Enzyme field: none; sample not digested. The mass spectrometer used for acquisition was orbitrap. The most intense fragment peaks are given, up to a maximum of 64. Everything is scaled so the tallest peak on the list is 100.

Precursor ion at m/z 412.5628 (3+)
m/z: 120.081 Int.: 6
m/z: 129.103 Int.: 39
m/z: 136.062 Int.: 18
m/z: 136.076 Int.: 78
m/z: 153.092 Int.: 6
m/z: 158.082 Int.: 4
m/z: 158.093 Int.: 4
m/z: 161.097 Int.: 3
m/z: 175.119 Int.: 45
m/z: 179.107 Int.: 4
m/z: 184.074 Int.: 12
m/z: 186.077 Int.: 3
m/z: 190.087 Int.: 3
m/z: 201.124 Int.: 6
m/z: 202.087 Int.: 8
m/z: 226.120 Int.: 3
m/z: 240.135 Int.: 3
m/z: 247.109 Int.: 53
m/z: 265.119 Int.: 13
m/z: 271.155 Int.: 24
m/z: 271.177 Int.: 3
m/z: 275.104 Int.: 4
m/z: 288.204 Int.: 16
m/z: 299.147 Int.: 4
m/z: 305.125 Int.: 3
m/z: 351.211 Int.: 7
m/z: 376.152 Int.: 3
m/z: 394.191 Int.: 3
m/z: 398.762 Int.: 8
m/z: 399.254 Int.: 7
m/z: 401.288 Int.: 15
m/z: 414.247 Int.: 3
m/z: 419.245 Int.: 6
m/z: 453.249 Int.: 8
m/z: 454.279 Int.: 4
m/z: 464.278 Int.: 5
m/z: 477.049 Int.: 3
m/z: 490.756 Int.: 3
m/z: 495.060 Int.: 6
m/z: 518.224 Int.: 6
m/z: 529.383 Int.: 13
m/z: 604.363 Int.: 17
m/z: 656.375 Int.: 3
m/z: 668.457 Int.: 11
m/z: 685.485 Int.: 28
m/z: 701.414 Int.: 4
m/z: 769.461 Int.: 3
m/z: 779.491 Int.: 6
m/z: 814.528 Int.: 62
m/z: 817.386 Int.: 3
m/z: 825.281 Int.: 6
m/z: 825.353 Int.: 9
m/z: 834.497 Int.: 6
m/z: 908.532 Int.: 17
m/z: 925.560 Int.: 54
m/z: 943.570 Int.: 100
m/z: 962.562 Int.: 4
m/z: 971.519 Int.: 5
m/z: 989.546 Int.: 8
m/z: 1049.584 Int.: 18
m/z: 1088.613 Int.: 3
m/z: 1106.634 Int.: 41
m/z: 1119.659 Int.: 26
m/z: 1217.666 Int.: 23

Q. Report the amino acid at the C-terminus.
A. R (arginine).

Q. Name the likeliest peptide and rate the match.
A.
#1 EYEERKLIR (prob. 0.99)

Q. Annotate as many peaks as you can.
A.
136.076  immonium Y
158.093  y1-NH3
175.119  y1
265.119  a2
271.177  y2-NH3
275.104  b2-H2O
288.204  y2
398.762  y6-H2O(2+)
399.254  y6-NH3(2+)
401.288  y3
414.247  internal-ERK
529.383  y4
668.457  y5-NH3
685.485  y5
814.528  y6
817.386  b6-H2O
925.560  y7-H2O
943.570  y7
1106.634  y8

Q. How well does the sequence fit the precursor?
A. Using the theoretical m/z of 412.5629, one obtains an error of -0.3 ppm.

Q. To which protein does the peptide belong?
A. Smoothelin (SMTN, P53814), residues 104 to 112.

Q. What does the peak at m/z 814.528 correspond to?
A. The ion observed at m/z 814.528 is y6. It represents the last 6 residues (ERKLIR), charge 1+.

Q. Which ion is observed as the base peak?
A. m/z 943.570 corresponds to y7, i.e. the last 7 residues (EERKLIR), charge 1+.